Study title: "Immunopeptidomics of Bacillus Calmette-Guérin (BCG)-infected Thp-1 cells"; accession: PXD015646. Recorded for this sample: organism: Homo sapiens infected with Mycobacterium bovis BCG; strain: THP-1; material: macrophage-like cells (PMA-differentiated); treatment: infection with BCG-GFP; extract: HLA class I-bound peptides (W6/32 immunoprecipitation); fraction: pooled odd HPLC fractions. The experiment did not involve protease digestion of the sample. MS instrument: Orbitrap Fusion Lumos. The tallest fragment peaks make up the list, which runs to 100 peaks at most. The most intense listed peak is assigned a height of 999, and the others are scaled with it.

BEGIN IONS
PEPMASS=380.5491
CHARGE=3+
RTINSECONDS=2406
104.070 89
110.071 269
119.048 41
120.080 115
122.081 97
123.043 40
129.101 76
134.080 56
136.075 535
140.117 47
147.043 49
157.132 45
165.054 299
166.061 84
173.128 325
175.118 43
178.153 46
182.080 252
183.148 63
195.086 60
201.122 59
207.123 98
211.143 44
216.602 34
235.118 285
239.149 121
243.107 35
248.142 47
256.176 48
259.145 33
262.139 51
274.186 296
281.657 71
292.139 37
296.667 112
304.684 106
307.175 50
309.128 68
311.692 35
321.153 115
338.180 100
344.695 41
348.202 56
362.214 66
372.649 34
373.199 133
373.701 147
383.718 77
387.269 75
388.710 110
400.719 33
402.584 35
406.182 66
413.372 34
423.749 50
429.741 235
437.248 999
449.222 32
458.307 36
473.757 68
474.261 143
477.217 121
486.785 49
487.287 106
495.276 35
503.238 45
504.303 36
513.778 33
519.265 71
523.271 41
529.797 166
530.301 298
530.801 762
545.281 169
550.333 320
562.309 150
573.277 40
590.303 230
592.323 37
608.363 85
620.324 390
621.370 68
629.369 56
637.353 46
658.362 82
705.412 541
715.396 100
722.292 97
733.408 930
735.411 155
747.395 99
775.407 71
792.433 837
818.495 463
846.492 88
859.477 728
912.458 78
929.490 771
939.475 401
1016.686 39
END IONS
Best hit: LPHGNALVRY (99%)
Mods: none
Molecular formula: C52H82N16O13
Calculated monoisotopic mass: 1138.6247 Da
Precursor error: +0.7 ppm
Share of listed intensity explained: 35%
Bond coverage: 9 of 9
Protein match: Trinucleotide repeat-containing gene 6A protein (TNRC6A, Q8NDV7)
Order not shown by the fragments: none
Interpreted peaks: 437.248 y3 | 792.433 y7 | 929.490 y8 | 136.075 immonium Y | 550.333 y4 | 110.071 immonium H | 182.080 y1 | 590.303 b6 | 735.411 y6 | 562.309 a6 | 477.217 int PHGNA | 321.153 y2-NH3 | 338.180 y2 | 912.458 y8-NH3 | 775.407 y7-NH3 | 519.265 b5 | 621.370 y5 | 309.128 int HGN | 406.182 int PHGN | 183.148 a2 | 348.202 b3 | 211.143 b2 | 573.277 b6-NH3 | 292.139 int PHG | 243.107 int GNA | 513.778 y9^2